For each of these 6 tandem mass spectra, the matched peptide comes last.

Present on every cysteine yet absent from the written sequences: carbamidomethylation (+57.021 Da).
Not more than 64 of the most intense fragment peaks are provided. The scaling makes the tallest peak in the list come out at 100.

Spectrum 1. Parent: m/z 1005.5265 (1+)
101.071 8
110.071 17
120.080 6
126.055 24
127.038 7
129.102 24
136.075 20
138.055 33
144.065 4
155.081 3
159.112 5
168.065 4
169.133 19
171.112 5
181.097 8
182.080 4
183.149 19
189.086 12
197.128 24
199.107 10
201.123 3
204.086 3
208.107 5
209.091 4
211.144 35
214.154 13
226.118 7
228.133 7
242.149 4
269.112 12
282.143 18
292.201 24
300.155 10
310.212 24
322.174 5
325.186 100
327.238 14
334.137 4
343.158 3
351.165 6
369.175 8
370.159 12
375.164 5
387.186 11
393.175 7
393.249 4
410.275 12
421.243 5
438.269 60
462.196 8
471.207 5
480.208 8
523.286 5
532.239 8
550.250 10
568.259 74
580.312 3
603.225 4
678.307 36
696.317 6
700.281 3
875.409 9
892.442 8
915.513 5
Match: IPVQPTTSY
Probability: 0.99
Chemical formula: C46H72N10O15 | Source protein: Endoribonuclease Dicer (DICER1, Q9UPY3) | Order not fixed by the main ion series: none
Interpreted peaks:
101.071 8 Q immonium
110.071 17 ?
120.080 6 ?
126.055 24 ?
127.038 7 ?
129.102 24 ?
136.075 20 Y immonium
138.055 33 ?
144.065 4 ?
155.081 3 ?
159.112 5 ?
168.065 4 ?
169.133 19 ?
171.112 5 ?
181.097 8 ?
182.080 4 y1
183.149 19 a2
189.086 12 ?
197.128 24 ?
199.107 10 ?
201.123 3 ?
204.086 3 ?
208.107 5 ?
209.091 4 ?
211.144 35 b2
214.154 13 ?
226.118 7 ?
228.133 7 ?
242.149 4 ?
269.112 12 y2
282.143 18 internal PTT-H2O
292.201 24 ?
300.155 10 internal PTT
310.212 24 b3
322.174 5 ?
325.186 100 internal PVQ
327.238 14 ?
334.137 4 ?
343.158 3 ?
351.165 6 ?
369.175 8 ?
370.159 12 y3
375.164 5 ?
387.186 11 internal PTTS
393.175 7 ?
393.249 4 ?
410.275 12 a4
421.243 5 b4-NH3
438.269 60 b4
462.196 8 ?
471.207 5 y4
480.208 8 ?
523.286 5 internal PVQPT
532.239 8 ?
550.250 10 y5-H2O
568.259 74 y5
580.312 3 ?
603.225 4 ?
678.307 36 y6-H2O
696.317 6 y6
700.281 3 ?
875.409 9 y8-NH3
892.442 8 y8
915.513 5 ?

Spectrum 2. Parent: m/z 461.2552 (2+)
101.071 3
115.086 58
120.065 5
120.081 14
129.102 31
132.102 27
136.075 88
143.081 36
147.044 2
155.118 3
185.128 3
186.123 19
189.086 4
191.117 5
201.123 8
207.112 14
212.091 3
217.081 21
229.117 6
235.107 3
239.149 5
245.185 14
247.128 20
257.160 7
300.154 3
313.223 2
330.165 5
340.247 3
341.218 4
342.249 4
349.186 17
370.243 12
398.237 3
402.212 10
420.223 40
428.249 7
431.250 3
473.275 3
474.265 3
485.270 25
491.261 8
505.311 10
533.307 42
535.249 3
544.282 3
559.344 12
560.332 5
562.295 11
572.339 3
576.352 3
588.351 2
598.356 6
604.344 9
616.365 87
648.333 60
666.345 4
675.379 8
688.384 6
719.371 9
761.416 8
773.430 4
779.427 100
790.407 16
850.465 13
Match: AAYGKALDL
Probability: 0.99
Chemical formula: C42H68N10O13 | Source protein: Toll-like receptor 8 (TLR8, Q9NR97) | Order not fixed by the main ion series: none
Interpreted peaks:
101.071 3 ?
115.086 58 a2
120.065 5 ?
120.081 14 ?
129.102 31 ?
132.102 27 y1
136.075 88 Y immonium
143.081 36 b2
147.044 2 ?
155.118 3 ?
185.128 3 internal AL
186.123 19 internal GK
189.086 4 ?
191.117 5 ?
201.123 8 ?
207.112 14 internal AY-CO
212.091 3 ?
217.081 21 ?
229.117 6 y2-H2O
235.107 3 internal AY
239.149 5 ?
245.185 14 ?
247.128 20 y2
257.160 7 internal GKA
300.154 3 internal ALD
313.223 2 internal KAL
330.165 5 ?
340.247 3 ?
341.218 4 ?
342.249 4 ?
349.186 17 internal YGK
370.243 12 internal GKAL
398.237 3 ?
402.212 10 ?
420.223 40 internal AYGK
428.249 7 internal KALD
431.250 3 y4
473.275 3 ?
474.265 3 ?
485.270 25 ?
491.261 8 b5
505.311 10 ?
533.307 42 ?
535.249 3 ?
544.282 3 b6-H2O
559.344 12 y5
560.332 5 ?
562.295 11 b6
572.339 3 ?
576.352 3 ?
588.351 2 ?
598.356 6 y6-H2O
604.344 9 ?
616.365 87 y6
648.333 60 ?
666.345 4 ?
675.379 8 b7
688.384 6 ?
719.371 9 ?
761.416 8 y7-H2O
773.430 4 ?
779.427 100 y7
790.407 16 b8
850.465 13 y8

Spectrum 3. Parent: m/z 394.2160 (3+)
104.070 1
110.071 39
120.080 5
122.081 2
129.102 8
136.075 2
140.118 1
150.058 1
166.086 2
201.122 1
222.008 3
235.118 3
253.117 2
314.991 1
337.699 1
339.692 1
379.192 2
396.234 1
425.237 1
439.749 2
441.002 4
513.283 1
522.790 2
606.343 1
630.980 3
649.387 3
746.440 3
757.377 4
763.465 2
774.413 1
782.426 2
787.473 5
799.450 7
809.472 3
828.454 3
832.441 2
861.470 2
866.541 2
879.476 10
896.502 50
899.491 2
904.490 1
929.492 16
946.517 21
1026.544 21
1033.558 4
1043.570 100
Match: HPPNRRGISF
Probability: 0.99
Chemical formula: C52H81N19O13 | Source protein: PHD finger protein 20 (PHF20, Q9BVI0) | Order not fixed by the main ion series: N4-I8
Interpreted peaks:
104.070 1 ?
110.071 39 H immonium
120.080 5 F immonium
122.081 2 ?
129.102 8 ?
136.075 2 ?
140.118 1 ?
150.058 1 ?
166.086 2 y1
201.122 1 internal IS
222.008 3 ?
235.118 3 b2
253.117 2 y2
314.991 1 ?
337.699 1 ?
339.692 1 ?
379.192 2 ?
396.234 1 ?
425.237 1 y7++
439.749 2 ?
441.002 4 ?
513.283 1 y9-H2O++
522.790 2 ?
606.343 1 ?
630.980 3 ?
649.387 3 ?
746.440 3 ?
757.377 4 ?
763.465 2 ?
774.413 1 ?
782.426 2 ?
787.473 5 ?
799.450 7 ?
809.472 3 ?
828.454 3 ?
832.441 2 y7-NH3
861.470 2 ?
866.541 2 ?
879.476 10 ?
896.502 50 ?
899.491 2 ?
904.490 1 ?
929.492 16 y8-NH3
946.517 21 y8
1026.544 21 y9-NH3
1033.558 4 ?
1043.570 100 y9

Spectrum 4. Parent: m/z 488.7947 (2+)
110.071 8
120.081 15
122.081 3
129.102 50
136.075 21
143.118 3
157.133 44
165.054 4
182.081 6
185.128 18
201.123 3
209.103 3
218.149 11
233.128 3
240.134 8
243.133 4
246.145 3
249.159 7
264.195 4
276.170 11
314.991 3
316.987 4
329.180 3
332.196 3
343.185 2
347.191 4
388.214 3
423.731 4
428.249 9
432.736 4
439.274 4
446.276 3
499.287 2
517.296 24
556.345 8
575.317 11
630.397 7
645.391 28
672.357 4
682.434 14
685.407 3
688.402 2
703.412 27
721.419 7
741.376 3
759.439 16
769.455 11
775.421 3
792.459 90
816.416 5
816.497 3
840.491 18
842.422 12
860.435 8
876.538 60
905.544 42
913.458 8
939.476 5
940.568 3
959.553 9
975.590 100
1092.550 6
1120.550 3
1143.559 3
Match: ALFKGLEKA
Probability: 0.99
Chemical formula: C46H77N11O12 | Source protein: Cation channel sperm-associated protein 1 (CATSPER1, Q8NEC5) | Order not fixed by the main ion series: G5-L6, K8-A9
Interpreted peaks:
110.071 8 ?
120.081 15 F immonium
122.081 3 ?
129.102 50 ?
136.075 21 ?
143.118 3 ?
157.133 44 a2
165.054 4 ?
182.081 6 ?
185.128 18 b2
201.123 3 y2-NH3
209.103 3 ?
218.149 11 y2
233.128 3 ?
240.134 8 ?
243.133 4 ?
246.145 3 ?
249.159 7 ?
264.195 4 ?
276.170 11 ?
314.991 3 ?
316.987 4 ?
329.180 3 y3-H2O
332.196 3 b3
343.185 2 ?
347.191 4 y3
388.214 3 ?
423.731 4 ?
428.249 9 internal KGLE
432.736 4 ?
439.274 4 ?
446.276 3 internal LFKG
499.287 2 y5-H2O
517.296 24 y5
556.345 8 ?
575.317 11 ?
630.397 7 b6
645.391 28 y6
672.357 4 ?
682.434 14 ?
685.407 3 ?
688.402 2 ?
703.412 27 ?
721.419 7 ?
741.376 3 ?
759.439 16 b7
769.455 11 ?
775.421 3 ?
792.459 90 y7
816.416 5 ?
816.497 3 ?
840.491 18 ?
842.422 12 ?
860.435 8 ?
876.538 60 ?
905.544 42 y8
913.458 8 ?
939.476 5 ?
940.568 3 ?
959.553 9 ?
975.590 100 ?
1092.550 6 ?
1120.550 3 ?
1143.559 3 ?

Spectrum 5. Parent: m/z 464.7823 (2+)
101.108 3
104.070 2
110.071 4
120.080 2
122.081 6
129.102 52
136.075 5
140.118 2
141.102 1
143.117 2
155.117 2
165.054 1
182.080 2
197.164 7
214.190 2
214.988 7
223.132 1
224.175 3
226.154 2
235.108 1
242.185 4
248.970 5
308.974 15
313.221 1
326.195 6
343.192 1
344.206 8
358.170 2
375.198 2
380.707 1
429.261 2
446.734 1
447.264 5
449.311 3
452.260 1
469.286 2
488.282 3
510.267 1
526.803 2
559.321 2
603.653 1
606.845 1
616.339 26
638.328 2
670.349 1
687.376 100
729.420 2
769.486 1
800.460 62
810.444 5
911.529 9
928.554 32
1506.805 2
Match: KLAGALREA
Probability: 0.99
Chemical formula: C40H73N13O12 | Source protein: Homer protein homolog 3 (HOMER3, Q9NSC5) | Order not fixed by the main ion series: R7-A9
Interpreted peaks:
101.108 3 a1
104.070 2 ?
110.071 4 ?
120.080 2 ?
122.081 6 ?
129.102 52 ?
136.075 5 ?
140.118 2 ?
141.102 1 ?
143.117 2 ?
155.117 2 ?
165.054 1 ?
182.080 2 ?
197.164 7 ?
214.190 2 a2
214.988 7 ?
223.132 1 ?
224.175 3 b2-H2O
226.154 2 ?
235.108 1 ?
242.185 4 b2
248.970 5 ?
308.974 15 ?
313.221 1 b3
326.195 6 ?
343.192 1 ?
344.206 8 ?
358.170 2 y3-NH3
375.198 2 y3
380.707 1 ?
429.261 2 ?
446.734 1 ?
447.264 5 ?
449.311 3 ?
452.260 1 ?
469.286 2 ?
488.282 3 y4
510.267 1 ?
526.803 2 ?
559.321 2 y5
603.653 1 ?
606.845 1 ?
616.339 26 y6
638.328 2 ?
670.349 1 y7-NH3
687.376 100 y7
729.420 2 ?
769.486 1 ?
800.460 62 y8
810.444 5 ?
911.529 9 ?
928.554 32 parent
1506.805 2 ?

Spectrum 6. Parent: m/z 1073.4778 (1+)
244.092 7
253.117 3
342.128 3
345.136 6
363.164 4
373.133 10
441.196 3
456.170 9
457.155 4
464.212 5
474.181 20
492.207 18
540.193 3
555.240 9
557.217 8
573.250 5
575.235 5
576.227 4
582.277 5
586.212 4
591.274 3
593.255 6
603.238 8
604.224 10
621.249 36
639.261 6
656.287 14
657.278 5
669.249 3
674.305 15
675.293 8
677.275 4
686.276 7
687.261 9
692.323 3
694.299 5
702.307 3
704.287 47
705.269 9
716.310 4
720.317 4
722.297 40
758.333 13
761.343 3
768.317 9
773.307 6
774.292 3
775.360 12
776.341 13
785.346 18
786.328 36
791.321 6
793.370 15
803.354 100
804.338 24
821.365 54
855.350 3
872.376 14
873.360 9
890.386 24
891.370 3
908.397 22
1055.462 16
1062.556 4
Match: FTNEETVSF
Probability: 0.99
Chemical formula: C48H68N10O18 | Source protein: CYFIP-related Rac1 interactor B (CYRIB, Q9NUQ9) | Order not fixed by the main ion series: F1-N3
Interpreted peaks:
244.092 7 internal NE
253.117 3 y2
342.128 3 ?
345.136 6 ?
363.164 4 b3
373.133 10 internal NEE
441.196 3 ?
456.170 9 ?
457.155 4 ?
464.212 5 a4
474.181 20 internal TNEE
492.207 18 b4
540.193 3 ?
555.240 9 ?
557.217 8 ?
573.250 5 ?
575.235 5 ?
576.227 4 ?
582.277 5 y5
586.212 4 ?
591.274 3 ?
593.255 6 a5
603.238 8 b5-H2O
604.224 10 b5-NH3
621.249 36 b5
639.261 6 ?
656.287 14 ?
657.278 5 ?
669.249 3 ?
674.305 15 ?
675.293 8 ?
677.275 4 ?
686.276 7 ?
687.261 9 ?
692.323 3 ?
694.299 5 a6
702.307 3 ?
704.287 47 b6-H2O
705.269 9 b6-NH3
716.310 4 ?
720.317 4 ?
722.297 40 b6
758.333 13 ?
761.343 3 ?
768.317 9 ?
773.307 6 ?
774.292 3 ?
775.360 12 ?
776.341 13 ?
785.346 18 ?
786.328 36 ?
791.321 6 ?
793.370 15 a7
803.354 100 b7-H2O
804.338 24 b7-NH3
821.365 54 b7
855.350 3 ?
872.376 14 ?
873.360 9 ?
890.386 24 b8-H2O
891.370 3 b8-NH3
908.397 22 b8
1055.462 16 parent-H2O
1062.556 4 ?

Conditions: The study looks for mycobacterial peptides presented by HLA molecules on THP-1 macrophages infected with BCG, to find new tuberculosis vaccine antigens. HLA class I (W6/32) peptides were eluted from infected cells under several conditions (live or heat-killed BCG, with or without IFN-gamma plus anti-IL10, harvested at 1 or 7 days). Each sample was split into two HPLC fraction pools. Proteolytic digestion was not part of the sample preparation. The peptides were measured on Orbitrap Fusion Lumos.